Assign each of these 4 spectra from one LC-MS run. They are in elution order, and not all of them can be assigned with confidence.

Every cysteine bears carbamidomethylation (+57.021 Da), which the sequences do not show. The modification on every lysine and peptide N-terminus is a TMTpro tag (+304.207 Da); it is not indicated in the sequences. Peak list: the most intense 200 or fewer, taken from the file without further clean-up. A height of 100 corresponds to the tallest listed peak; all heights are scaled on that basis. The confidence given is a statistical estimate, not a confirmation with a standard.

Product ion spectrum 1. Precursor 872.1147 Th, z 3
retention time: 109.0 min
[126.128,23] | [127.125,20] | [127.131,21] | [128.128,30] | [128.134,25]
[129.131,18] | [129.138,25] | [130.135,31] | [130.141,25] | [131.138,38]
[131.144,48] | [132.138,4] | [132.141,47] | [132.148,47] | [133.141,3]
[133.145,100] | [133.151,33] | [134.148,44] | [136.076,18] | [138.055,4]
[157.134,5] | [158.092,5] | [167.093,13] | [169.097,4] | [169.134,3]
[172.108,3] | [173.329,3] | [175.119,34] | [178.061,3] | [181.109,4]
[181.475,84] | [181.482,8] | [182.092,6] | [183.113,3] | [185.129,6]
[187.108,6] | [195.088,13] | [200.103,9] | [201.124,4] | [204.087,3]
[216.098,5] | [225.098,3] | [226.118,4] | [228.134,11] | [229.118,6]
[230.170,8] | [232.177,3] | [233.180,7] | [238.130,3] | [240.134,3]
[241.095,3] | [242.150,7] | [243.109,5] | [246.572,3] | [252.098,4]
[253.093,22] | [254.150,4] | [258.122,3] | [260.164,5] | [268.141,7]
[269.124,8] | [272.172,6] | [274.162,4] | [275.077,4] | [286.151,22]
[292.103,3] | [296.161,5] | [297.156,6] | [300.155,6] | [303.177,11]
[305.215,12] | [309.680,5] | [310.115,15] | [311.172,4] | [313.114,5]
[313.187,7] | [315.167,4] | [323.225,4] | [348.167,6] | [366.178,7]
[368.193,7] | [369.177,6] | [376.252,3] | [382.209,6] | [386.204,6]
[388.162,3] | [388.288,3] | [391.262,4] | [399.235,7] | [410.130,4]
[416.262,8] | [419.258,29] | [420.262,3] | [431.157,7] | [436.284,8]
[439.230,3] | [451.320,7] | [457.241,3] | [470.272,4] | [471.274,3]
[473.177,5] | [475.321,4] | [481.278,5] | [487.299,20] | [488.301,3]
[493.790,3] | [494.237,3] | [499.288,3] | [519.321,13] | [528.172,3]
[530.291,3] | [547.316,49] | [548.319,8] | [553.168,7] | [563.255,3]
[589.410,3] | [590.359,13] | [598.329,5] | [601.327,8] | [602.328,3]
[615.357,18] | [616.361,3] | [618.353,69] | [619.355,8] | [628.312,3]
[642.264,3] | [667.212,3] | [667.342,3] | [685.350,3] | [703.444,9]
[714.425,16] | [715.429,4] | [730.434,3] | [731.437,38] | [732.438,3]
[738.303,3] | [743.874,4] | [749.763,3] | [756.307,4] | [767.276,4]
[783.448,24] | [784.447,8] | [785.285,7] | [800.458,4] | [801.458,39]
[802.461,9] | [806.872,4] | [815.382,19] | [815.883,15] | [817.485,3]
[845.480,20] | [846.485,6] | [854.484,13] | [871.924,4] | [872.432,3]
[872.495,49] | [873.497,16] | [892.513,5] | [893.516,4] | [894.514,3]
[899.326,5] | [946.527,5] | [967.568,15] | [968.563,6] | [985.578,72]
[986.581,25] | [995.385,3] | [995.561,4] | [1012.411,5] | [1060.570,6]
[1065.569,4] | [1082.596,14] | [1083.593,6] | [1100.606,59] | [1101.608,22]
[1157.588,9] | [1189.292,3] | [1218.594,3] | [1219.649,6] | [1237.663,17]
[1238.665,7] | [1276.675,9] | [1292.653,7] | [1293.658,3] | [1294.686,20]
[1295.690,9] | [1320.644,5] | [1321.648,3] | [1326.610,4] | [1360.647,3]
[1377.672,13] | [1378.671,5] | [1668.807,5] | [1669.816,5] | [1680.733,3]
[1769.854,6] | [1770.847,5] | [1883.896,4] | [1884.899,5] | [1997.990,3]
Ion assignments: y1 +R = 175.119, y2 +Q = 303.177, y3 +L = 416.262, y4 +A = 487.299, y5 +Q = 615.357, y6 +V = 714.425, y7 +S = 801.458, y9 +LA = 985.578, y10 +D = 1100.606, y11 +H = 1237.663, y12 +G = 1294.686, y15 +D[Dehydrated]NY = 1668.807, y16 +T = 1769.854, y17 +N = 1883.896, b1 +N = 419.258, b2 +Q = 547.316, b3 +A = 618.353, b4 +L = 731.437, b5 +N = 845.480, b6 +T = 946.527, b8 +D[Dehydrated]N = 1157.588, b9 +Y = 1320.644, b10 +G = 1377.672, b12^2+ +HD = 815.382, y1-17 = 158.092, y2-17 = 286.151, y3-17 = 399.235, y4-17 = 470.272, y5-17 = 598.329, y7-18 = 783.448, y8-18 = 854.484, y9-18 = 967.568, y10-18 = 1082.596, y11-18 = 1219.649, y12-18 = 1276.675, b2-17 = 530.291, b3-17 = 601.327, b10-17 = 1360.647, b12-17^2+ = 806.872, a1 = 391.262, a2 = 519.321, a3 = 590.359, a4 = 703.444, a5 = 817.485, a9 = 1292.653, int AL-28 = 157.134, int GH-28 = 167.093, int SV-18 = 169.097, int QA-28 = 172.108, int AL = 185.129, int SV = 187.108, int GH = 195.088, int QA = 200.103, int DL-28 = 201.124, int NT = 216.098, int HD-28 = 225.098, int LN = 228.134, int DL = 229.118, int LQ = 242.150, int HD = 253.093, int SVQ-18 = 297.156, int DLA = 300.155, int GHD = 310.115, int NTD[Dehydrated] = 313.114, int QAL = 313.187, int SVQ = 315.167, int HDL = 366.178, int ASVQ = 386.204, int YGHD = 473.177, immonium Y = 136.076, intact tag = 305.215, reporter = 126.128, reporter = 127.125, reporter = 127.131, reporter = 128.128, reporter = 128.134, reporter = 129.131, reporter = 129.138, reporter = 130.135, reporter = 130.141, reporter = 131.138, reporter = 131.144, reporter = 132.138, reporter = 132.141, reporter = 132.148, reporter = 133.141, reporter = 133.145, reporter = 133.151, reporter = 134.148, b1 isotope = 420.262, y4 isotope = 488.301, b2 isotope = 548.319, b3-17 isotope = 602.328, y5 isotope = 616.361, b3 isotope = 619.355, y6 isotope = 715.429, b4 isotope = 732.438, y7-18 isotope = 784.447, y7 isotope = 802.461, b12^2+ isotope = 815.883, b5 isotope = 846.485, y9-18 isotope = 968.563, y9 isotope = 986.581, y10-18 isotope = 1083.593, y10 isotope = 1101.608, y11 isotope = 1238.665, a9 isotope = 1293.658, y12 isotope = 1295.690, b9 isotope = 1321.648, b10 isotope = 1378.671, y15 isotope = 1669.816, y16 isotope = 1770.847, y17 isotope = 1884.899
Potential peptides:
#1 NQALNTD[Dehydrated]NYGHDLASVQALQR: strong, 85%
Calculated monoisotopic mass: 2613.3220 Da | Precursor error: +0.1 ppm | Intensity explained: 78%

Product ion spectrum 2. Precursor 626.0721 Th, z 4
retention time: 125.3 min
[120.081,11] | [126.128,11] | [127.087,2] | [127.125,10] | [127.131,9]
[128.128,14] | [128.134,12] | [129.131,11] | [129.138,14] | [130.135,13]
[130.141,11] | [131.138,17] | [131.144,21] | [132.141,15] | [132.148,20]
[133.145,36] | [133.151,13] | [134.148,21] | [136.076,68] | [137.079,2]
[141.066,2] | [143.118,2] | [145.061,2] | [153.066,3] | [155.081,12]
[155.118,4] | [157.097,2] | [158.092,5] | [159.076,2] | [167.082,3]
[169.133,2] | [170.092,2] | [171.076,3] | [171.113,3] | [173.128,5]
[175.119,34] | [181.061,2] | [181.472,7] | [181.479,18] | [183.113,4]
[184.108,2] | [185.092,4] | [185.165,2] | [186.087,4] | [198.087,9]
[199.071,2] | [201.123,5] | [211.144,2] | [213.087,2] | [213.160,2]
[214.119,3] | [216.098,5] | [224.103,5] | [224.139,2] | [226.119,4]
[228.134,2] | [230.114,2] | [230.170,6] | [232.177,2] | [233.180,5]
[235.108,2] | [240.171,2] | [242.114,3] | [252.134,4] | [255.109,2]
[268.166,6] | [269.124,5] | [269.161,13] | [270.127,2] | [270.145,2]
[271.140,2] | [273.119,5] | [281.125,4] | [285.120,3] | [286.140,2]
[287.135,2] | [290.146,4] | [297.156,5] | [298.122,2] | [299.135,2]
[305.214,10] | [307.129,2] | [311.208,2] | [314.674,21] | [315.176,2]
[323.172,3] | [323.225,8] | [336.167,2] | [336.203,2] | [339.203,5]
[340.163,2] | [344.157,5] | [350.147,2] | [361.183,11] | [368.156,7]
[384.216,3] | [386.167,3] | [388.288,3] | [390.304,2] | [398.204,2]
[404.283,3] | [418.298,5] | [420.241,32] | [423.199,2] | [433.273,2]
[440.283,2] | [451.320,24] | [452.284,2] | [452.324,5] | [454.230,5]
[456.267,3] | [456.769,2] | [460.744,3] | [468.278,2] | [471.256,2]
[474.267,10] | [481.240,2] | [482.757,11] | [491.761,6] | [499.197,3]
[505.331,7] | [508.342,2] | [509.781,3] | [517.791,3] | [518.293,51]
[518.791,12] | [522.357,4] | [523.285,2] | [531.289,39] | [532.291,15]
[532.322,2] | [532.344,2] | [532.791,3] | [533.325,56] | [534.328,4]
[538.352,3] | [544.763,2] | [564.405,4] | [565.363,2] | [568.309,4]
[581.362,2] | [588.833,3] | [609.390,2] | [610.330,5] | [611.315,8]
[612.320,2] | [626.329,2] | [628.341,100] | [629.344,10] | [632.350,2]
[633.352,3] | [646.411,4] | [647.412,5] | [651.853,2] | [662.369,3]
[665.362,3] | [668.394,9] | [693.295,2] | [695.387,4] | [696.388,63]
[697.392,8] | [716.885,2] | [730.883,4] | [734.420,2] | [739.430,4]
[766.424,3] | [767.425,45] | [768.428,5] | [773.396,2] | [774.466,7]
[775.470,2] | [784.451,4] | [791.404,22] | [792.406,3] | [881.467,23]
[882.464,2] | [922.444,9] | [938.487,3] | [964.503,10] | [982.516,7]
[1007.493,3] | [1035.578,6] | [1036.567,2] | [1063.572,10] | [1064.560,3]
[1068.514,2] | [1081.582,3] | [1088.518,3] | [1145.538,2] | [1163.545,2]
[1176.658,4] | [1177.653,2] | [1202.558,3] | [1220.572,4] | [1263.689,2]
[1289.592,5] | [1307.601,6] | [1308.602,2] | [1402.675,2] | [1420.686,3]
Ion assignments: nothing assigned
Potential peptides: unassigned

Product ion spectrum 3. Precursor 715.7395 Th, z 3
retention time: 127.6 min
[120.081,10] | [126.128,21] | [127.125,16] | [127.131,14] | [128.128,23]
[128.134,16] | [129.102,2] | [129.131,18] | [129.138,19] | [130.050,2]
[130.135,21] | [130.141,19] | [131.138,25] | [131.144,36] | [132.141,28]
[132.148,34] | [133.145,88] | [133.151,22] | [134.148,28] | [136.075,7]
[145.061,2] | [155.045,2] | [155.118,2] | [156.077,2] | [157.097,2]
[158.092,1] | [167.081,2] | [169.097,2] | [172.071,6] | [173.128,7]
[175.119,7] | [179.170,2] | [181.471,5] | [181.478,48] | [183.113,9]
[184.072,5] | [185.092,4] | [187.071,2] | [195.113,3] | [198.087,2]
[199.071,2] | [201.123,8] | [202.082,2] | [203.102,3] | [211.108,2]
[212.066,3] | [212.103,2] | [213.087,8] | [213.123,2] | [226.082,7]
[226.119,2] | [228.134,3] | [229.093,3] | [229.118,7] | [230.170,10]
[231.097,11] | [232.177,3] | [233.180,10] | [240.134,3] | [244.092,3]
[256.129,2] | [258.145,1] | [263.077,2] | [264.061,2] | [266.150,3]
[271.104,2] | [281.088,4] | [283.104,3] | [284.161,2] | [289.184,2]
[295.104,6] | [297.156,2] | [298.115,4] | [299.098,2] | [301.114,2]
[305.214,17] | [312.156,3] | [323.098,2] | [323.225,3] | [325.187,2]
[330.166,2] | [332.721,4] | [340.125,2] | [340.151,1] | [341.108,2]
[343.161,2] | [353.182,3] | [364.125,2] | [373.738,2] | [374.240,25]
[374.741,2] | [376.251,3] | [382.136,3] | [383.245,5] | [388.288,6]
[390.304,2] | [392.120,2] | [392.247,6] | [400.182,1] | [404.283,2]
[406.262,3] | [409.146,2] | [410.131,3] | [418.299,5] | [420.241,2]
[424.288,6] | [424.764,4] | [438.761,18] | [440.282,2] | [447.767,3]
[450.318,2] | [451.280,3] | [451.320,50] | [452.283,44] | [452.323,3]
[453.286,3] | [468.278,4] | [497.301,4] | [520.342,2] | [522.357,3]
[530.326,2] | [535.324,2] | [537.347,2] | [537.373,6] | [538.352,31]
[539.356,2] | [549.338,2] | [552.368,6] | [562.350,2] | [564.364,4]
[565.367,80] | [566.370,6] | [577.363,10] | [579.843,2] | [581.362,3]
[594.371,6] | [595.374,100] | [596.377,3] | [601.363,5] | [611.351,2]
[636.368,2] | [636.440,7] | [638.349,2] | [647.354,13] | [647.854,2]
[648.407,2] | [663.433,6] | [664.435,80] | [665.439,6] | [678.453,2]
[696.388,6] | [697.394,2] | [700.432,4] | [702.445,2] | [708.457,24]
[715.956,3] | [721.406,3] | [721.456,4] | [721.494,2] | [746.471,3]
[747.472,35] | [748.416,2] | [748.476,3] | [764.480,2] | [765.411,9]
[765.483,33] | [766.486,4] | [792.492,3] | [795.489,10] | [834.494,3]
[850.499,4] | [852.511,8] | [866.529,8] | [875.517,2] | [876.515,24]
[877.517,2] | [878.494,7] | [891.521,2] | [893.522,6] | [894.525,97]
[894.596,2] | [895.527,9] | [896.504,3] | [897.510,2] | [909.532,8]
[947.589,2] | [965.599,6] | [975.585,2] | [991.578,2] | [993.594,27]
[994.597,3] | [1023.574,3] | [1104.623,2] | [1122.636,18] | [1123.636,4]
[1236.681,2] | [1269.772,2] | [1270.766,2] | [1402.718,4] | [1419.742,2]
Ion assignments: y1 +K = 451.320, y2 +S = 538.352, y3 +G = 595.374, y4 +L = 708.457, y5 +S = 795.489, y6 +G = 852.511, y7 +G = 909.532, y8 +N = 1023.574, b1 +F = 452.283, b2 +L = 565.367, b3 +V = 664.435, b4 +T = 765.483, b5 +E = 894.525, b6 +V = 993.594, b7 +E = 1122.636, b8 +N = 1236.681, y2-18 = 520.342, y3-18 = 577.363, y3-18^2+ = 289.184, y6-18 = 834.494, y7-18 = 891.521, b4-18 = 747.472, b5-18 = 876.515, b6-18 = 975.585, b7-18 = 1104.623, b11-18 = 1419.742, a1 = 424.288, a2 = 537.373, a3 = 636.440, a5 = 866.529, a6 = 965.599, int GS = 145.061, int NG = 172.071, int VT-28 = 173.128, int VT-18 = 183.113, int GGS-18 = 184.072, int VT = 201.123, int GGS = 202.082, int TE-28 = 203.102, int EV-18 = 211.108, int TE-18 = 213.087, int EN-18 = 226.082, int NGG = 229.093, int EV = 229.118, int TE = 231.097, int GSL-18 = 240.134, int EN = 244.092, int GSL = 258.145, int ENG-18 = 283.104, int ENG = 301.114, int VTE-18 = 312.156, int VTE = 330.166, int VEN = 343.161, int VENG = 400.182, immonium F = 120.081, intact tag = 305.214, reporter = 126.128, reporter = 127.125, reporter = 127.131, reporter = 128.128, reporter = 128.134, reporter = 129.131, reporter = 129.138, reporter = 130.135, reporter = 130.141, reporter = 131.138, reporter = 131.144, reporter = 132.141, reporter = 132.148, reporter = 133.145, reporter = 133.151, reporter = 134.148, y1 isotope = 452.323, b1 isotope = 453.286, y2 isotope = 539.356, b2 isotope = 566.370, y3 isotope = 596.377, b3 isotope = 665.439, b4-18 isotope = 748.476, b4 isotope = 766.486, b5-18 isotope = 877.517, b5 isotope = 895.527, b6 isotope = 994.597, b7 isotope = 1123.636
Potential peptides:
#1 FLVTEVENGGSLGSK: very strong, 99%
Calculated monoisotopic mass: 2144.1974 Da | Precursor error: -0.4 ppm | Intensity explained: 75%

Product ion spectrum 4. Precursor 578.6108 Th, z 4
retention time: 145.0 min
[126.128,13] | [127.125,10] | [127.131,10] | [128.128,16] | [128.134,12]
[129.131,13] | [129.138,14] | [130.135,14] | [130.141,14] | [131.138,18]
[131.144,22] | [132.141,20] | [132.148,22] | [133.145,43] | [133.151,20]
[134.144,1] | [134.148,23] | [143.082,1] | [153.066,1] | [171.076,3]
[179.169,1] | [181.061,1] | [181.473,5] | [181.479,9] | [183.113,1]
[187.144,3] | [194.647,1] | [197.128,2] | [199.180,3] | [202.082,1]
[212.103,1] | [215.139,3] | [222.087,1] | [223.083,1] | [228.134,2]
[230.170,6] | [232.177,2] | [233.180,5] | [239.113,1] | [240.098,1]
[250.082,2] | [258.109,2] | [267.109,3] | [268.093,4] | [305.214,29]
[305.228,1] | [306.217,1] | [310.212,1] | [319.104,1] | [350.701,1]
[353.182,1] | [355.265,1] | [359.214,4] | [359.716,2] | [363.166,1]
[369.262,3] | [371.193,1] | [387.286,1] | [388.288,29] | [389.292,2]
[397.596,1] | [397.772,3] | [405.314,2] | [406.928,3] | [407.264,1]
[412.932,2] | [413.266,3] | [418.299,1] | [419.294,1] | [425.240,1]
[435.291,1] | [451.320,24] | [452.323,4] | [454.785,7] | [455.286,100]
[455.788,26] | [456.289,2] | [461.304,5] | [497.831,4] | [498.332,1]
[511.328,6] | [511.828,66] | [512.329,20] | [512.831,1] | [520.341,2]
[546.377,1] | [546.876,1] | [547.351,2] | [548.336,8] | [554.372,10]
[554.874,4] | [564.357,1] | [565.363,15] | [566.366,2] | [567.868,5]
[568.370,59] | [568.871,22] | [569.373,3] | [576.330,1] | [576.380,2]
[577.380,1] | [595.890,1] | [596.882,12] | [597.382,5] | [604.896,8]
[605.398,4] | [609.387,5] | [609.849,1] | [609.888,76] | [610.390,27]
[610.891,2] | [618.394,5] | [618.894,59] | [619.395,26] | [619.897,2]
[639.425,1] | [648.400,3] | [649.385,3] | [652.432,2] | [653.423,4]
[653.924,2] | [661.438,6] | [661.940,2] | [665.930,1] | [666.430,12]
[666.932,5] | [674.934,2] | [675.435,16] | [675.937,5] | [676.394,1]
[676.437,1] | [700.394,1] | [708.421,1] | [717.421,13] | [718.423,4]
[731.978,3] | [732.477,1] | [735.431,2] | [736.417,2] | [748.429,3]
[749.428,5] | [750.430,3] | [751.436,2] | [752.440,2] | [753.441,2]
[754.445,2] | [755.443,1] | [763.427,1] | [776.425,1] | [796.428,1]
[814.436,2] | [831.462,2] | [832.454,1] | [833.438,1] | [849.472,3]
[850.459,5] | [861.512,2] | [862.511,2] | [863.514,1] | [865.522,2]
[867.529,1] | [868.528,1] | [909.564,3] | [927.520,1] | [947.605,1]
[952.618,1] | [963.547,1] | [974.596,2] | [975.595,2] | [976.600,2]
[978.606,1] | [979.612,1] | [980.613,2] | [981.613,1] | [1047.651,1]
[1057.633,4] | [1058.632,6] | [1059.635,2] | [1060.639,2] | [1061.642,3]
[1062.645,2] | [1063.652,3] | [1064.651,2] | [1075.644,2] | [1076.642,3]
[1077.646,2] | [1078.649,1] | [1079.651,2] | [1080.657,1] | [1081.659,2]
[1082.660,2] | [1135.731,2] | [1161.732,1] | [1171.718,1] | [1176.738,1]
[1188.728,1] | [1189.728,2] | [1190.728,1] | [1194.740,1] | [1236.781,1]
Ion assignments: y1 +K = 451.320, y2 +N = 565.363, y4 +S[Dehydrated]T = 735.431, y5 +N = 849.472, y5^2+ = 425.240, y7 +LL = 1075.644, b1^2+ +K = 369.262, b2^2+ +G = 397.772, b3 +D = 909.564, b3^2+ = 455.286, b4^2+ +I = 511.828, b5 +L = 1135.731, b5^2+ = 568.370, b6 +T = 1236.781, b6^2+ = 618.894, b7^2+ +L = 675.435, b8^2+ +L = 731.978, y2-18 = 547.351, y2-17 = 548.336, y3-18 = 648.400, y3-17 = 649.385, y4-18 = 717.421, y4-18^2+ = 359.214, y5-18 = 831.462, y5-17 = 832.454, y7-18 = 1057.633, b6-18^2+ = 609.888, b7-18^2+ = 666.430, b11-17^2+ = 865.522, int S[Dehydrated]T-28 = 143.082, int S[Dehydrated]T-18 = 153.066, int S[Dehydrated]T = 171.076, int LT-28 = 187.144, int LT-18 = 197.128, int LT = 215.139, int LN = 228.134, intact tag = 305.214, reporter = 126.128, reporter = 127.125, reporter = 127.131, reporter = 128.128, reporter = 128.134, reporter = 129.131, reporter = 129.138, reporter = 130.135, reporter = 130.141, reporter = 131.138, reporter = 131.144, reporter = 132.141, reporter = 132.148, reporter = 133.145, reporter = 133.151, reporter = 134.144, reporter = 134.148, intact tag isotope = 306.217, y4-18^2+ isotope = 359.716, y1 isotope = 452.323, b3^2+ isotope = 455.788, b3^2+ 2nd isotope = 456.289, b4^2+ isotope = 512.329, b4^2+ 2nd isotope = 512.831, y2 isotope = 566.366, b5^2+ isotope = 568.871, b5^2+ 2nd isotope = 569.373, b6-18^2+ isotope = 610.390, b6-18^2+ 2nd isotope = 610.891, b6^2+ isotope = 619.395, b6^2+ 2nd isotope = 619.897, b7-18^2+ isotope = 666.932, b7^2+ isotope = 675.937, b7^2+ 2nd isotope = 676.437, y4-18 isotope = 718.423, b8^2+ isotope = 732.477, y7-18 isotope = 1058.632, y7-18 2nd isotope = 1059.635, y7-18 3rd isotope = 1060.639
Potential peptides:
#1 KGDILTLLNS[Dehydrated]TNK: weak, 60%
#2 KGDILTLLNST[Dehydrated]NK: very weak, 30%

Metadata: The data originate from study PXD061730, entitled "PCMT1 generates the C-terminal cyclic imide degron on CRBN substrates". The study's record names Homo sapiens and Mus musculus. Sample conditions: run type: fraction series; material: hippocampus; tmt channels: wild type and Crbn knockout mice (4 each); fraction: 14. The proteins had been digested by trypsin. Recorded with HCD fragmentation (instrument: Orbitrap Eclipse).